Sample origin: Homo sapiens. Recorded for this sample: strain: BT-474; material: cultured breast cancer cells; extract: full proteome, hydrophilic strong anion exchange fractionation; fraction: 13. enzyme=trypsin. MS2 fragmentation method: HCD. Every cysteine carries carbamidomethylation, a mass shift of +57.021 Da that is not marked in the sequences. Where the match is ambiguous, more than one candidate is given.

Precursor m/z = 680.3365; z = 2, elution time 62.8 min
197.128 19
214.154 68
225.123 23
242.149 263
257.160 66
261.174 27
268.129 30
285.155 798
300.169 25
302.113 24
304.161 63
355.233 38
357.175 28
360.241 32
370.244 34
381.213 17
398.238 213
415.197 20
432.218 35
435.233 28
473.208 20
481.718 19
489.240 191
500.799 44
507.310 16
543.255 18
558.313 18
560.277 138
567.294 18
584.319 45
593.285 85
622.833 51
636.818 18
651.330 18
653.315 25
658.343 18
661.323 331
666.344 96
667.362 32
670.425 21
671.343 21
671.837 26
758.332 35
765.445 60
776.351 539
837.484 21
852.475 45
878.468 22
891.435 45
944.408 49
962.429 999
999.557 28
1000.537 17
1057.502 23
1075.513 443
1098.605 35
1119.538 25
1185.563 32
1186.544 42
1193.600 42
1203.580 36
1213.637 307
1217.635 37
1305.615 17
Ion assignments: internal QL-CO (214.15), internal QL (242.15), a2 (257.16), b2-NH3 (268.13), b2 (285.16), internal LW (300.17), internal WD (302.11), y2 (304.16), a3 (370.24), b3-NH3 (381.21), b3 (398.24), y3-NH3 (415.20), y3 (432.22), y8-NH3++ (473.21), y8++ (481.72), y4 (489.24), y5-NH3 (543.26), y5 (560.28), b4-NH3 (567.29), b4 (584.32), y10-H2O++ (593.29), y6 (661.32), y7 (776.35), y8 (962.43), y9-H2O (1057.50), y9 (1075.51), y10-NH3 (1186.54), y10 (1203.58)
Assignment: (carb)-LQLWDTAGQER
ID confidence: 45%
Could also be: (carb)-LQIWDTAGQER 45%; (carb)-IQLWDTAGQER 10%